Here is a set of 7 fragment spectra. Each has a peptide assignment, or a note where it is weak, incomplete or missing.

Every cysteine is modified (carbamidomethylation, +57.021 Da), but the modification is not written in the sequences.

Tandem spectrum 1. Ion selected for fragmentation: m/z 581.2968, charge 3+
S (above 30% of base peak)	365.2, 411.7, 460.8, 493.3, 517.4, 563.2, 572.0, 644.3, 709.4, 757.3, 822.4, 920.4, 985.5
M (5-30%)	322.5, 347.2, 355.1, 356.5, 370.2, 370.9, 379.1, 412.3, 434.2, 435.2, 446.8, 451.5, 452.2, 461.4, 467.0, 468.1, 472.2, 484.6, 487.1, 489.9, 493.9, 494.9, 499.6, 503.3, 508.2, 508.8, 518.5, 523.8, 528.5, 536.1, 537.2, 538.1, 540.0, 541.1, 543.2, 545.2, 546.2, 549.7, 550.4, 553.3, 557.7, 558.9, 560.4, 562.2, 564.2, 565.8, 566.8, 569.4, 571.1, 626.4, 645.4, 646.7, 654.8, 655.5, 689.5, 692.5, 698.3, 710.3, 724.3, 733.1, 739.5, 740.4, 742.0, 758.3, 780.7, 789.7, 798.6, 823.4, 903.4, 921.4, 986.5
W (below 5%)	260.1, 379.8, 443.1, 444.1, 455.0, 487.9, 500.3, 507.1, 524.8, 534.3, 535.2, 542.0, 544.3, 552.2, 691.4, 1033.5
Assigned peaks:
ion	m/z
y2 +LK	260.1
y3 +S	347.2
y4 +S	434.2
y6 +QM[Oxidation]	709.4
y6^2+	355.1
y7 +L	822.4
y7^2+	411.7
y8 +Y	985.5
y8^2+	493.3
b5	543.2
b6 +T	644.3
b7^2+ +L	379.1
b8 +Y	920.4
b8^2+	460.8
b9 +L	1033.5
b9^2+	517.4
b11^2+ +QM[Oxidation]	654.8
b12^2+ +S	698.3
b13^2+ +S	742.0
b14^2+ +L	798.6
b7-H2O^2+	370.2
b12-H2O^2+	689.5
b7 or y13^2+	757.3
y4 isotope	435.2
b6 isotope	645.4
y6 isotope	710.3
y7 isotope	823.4
b8 isotope	921.4
y8 isotope	986.5
Rank 1: DNAKNTLYLQM[Oxidation]SSLK (near certain, 99%)
Calculated monoisotopic mass: 1740.8716 Da
Matched intensity: 57%
Stretches of unproven order: D1-N5, Q10-M11

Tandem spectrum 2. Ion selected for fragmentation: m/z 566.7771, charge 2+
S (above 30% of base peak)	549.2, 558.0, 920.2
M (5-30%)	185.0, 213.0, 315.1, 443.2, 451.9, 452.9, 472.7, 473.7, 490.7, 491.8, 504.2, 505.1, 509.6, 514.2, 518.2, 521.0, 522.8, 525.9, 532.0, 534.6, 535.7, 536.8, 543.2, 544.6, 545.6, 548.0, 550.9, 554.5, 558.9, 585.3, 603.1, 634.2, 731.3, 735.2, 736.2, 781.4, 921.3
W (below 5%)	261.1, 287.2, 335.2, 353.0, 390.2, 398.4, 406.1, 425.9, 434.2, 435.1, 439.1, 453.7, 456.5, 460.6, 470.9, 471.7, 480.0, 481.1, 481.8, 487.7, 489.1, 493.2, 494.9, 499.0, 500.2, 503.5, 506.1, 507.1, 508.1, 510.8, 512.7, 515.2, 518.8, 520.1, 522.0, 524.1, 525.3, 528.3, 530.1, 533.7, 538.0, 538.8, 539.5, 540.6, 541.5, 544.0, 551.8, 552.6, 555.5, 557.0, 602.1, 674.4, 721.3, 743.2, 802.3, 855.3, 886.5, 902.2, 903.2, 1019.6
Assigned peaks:
ion	m/z
y2 +NK	261.1
y3 +E	390.2
y4 +D	505.1
y5 +E	634.2
y6 +T	735.2
y8 +GQ	920.2
b2 +LV	213.0
b7	743.2
y8-H2O	902.2
b8-NH3	855.3
a2	185.0
precursor-H2O^2+	558.0
y4 isotope	506.1
y6 isotope	736.2
y8 isotope	921.3
Rank 1: LVGQTEDENK (near certain, 98%)
Calculated monoisotopic mass: 1131.5408 Da
Matched intensity: 34%
Stretches of unproven order: L1-V2, G3-Q4, N9-K10

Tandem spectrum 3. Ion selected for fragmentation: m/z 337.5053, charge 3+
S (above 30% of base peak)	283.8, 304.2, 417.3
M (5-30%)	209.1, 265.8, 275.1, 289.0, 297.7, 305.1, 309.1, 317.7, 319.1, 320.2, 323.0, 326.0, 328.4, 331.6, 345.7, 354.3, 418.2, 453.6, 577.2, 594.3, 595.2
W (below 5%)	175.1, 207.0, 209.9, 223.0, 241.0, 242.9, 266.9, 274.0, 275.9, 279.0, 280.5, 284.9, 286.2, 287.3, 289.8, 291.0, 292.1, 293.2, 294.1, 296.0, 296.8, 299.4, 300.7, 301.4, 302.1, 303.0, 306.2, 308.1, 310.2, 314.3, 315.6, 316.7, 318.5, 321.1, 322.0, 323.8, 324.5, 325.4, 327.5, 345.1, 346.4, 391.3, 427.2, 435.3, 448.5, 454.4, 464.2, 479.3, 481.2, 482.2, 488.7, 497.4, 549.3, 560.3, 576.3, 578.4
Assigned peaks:
ion	m/z
y1 +R	175.1
y2 +E	304.2
y3 +I	417.3
y3^2+	209.1
y4^2+ +L	265.8
y5^2+ +N	323.0
y6^2+ +H	391.3
y7^2+ +N	448.5
b4	481.2
b5 +L	594.3
b5^2+	297.7
b6^2+ +I	354.3
y2-H2O	286.2
precursor-H2O^3+	331.6
y3 isotope	418.2
b4 isotope	482.2
b5 isotope	595.2
Rank 1: DNHNLIER (near certain, 99%)
Calculated monoisotopic mass: 1009.4941 Da
Matched intensity: 52%
Stretches of unproven order: none

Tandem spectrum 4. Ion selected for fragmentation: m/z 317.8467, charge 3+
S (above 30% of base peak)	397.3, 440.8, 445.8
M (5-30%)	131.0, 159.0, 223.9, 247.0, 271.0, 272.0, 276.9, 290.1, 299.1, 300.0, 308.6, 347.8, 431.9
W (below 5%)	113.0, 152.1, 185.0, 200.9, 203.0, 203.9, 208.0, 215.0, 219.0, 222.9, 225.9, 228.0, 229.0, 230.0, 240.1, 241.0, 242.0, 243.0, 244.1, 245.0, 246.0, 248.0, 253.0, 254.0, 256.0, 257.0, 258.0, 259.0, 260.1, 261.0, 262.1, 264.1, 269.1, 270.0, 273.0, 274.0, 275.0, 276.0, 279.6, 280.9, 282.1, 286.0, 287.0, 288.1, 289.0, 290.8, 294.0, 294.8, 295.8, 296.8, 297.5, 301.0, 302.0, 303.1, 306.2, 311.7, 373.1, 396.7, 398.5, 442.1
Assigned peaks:
ion	m/z
y4^2+	290.1
y6^2+ +VD	397.3
y7^2+ +S	440.8
b2 +AS	159.0
b4 +VD	373.1
Rank 1: ASVDYIRK (very likely, 90%)
Calculated monoisotopic mass: 950.5185 Da
Matched intensity: 41%
Stretches of unproven order: V3-D4, Y5-K8

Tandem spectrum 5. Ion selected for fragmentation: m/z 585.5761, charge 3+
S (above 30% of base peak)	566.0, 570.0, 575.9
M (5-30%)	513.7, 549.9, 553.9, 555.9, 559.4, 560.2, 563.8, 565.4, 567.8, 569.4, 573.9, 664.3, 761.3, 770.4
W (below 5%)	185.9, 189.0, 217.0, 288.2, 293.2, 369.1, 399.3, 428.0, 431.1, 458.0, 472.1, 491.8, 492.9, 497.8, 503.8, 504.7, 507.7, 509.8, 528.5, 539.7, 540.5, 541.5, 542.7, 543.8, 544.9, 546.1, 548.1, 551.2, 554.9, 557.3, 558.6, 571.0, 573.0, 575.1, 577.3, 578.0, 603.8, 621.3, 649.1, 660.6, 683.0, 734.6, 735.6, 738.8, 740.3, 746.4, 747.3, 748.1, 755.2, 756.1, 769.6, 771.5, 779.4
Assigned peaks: -
Rank 1: unidentified

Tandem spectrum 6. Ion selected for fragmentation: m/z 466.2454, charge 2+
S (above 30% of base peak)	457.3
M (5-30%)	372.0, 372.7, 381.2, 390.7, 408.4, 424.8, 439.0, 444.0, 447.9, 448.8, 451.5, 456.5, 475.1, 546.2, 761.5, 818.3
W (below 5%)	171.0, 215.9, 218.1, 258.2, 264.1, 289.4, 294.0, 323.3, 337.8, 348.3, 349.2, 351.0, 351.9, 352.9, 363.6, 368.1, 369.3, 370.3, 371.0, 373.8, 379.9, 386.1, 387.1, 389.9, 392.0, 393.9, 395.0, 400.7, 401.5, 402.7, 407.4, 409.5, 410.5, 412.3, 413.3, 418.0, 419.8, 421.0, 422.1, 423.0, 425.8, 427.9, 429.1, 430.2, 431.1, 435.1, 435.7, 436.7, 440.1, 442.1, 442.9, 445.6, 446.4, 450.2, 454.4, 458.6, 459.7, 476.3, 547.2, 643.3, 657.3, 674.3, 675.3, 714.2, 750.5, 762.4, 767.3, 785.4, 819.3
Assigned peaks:
ion	m/z
y4	418.0
y5 +G	475.1
y6 +A	546.2
y7 +Q	674.3
y8 +S	761.5
y8^2+	381.2
y9 +G	818.3
b2 +LG	171.0
b4 +SQ	386.1
b4-H2O	368.1
precursor-H2O^2+	457.3
y6 isotope	547.2
y7 isotope	675.3
y8 isotope	762.4
y9 isotope	819.3
Rank 1: LGSQAGEAAK (near certain, 99%)
Calculated monoisotopic mass: 930.4771 Da
Matched intensity: 41%
Stretches of unproven order: E7-K10

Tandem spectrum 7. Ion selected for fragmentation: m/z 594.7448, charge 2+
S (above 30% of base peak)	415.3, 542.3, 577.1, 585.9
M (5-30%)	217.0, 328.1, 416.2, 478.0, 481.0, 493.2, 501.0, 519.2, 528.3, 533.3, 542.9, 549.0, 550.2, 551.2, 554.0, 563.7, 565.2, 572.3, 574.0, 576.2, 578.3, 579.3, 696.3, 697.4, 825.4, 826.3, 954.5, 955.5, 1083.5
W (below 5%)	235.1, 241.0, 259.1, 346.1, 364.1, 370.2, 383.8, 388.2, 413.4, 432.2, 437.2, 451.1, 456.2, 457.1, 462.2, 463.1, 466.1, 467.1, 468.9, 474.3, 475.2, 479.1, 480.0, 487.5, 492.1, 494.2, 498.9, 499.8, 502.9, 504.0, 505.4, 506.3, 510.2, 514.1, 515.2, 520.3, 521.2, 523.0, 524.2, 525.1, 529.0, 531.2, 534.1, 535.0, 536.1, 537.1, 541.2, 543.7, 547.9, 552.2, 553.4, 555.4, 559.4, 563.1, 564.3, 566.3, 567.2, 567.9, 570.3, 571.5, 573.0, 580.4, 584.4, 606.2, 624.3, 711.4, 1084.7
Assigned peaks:
ion	m/z
y2 +ES	235.1
y3 +E	364.1
y4 +E	493.2
y5 +M	624.3
b5	565.2
b6 +M	696.3
b7 +E	825.4
b8 +E	954.5
b9 +E	1083.5
b9^2+	542.3
y4-H2O	475.2
y5-H2O	606.2
b9-H2O^2+	533.3
precursor-H2O^2+	585.9
y4 isotope	494.2
b5 isotope	566.3
b6 isotope	697.4
b7 isotope	826.3
b8 isotope	955.5
b9 isotope	1084.7
Rank 1: RSSFSMEEES (very likely, 85%)
Calculated monoisotopic mass: 1187.4765 Da
Matched intensity: 49%
Stretches of unproven order: R1-S5

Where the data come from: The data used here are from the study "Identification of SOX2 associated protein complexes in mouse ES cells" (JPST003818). Biological source: Mus musculus. The study aimed to identify proteins associated with the transcription factor SOX2 in mouse embryonic stem cells. Flag-HA-tagged SOX2 was purified by tandem affinity purification from stably expressing E14 cells. Gel bands enriched in the SOX2 purification were excised and analysed by LC-MS/MS. Whole-cell extracts; tandem affinity purification with anti-Flag M2 then anti-HA agarose; SDS-PAGE with silver staining; band excision; LC-MS/MS on LTQ Orbitrap Velos Pro. Digest: trypsin. Instrument of acquisition: LTQ Orbitrap Velos Pro. The fragment scans are low resolution (about ±0.5 m/z).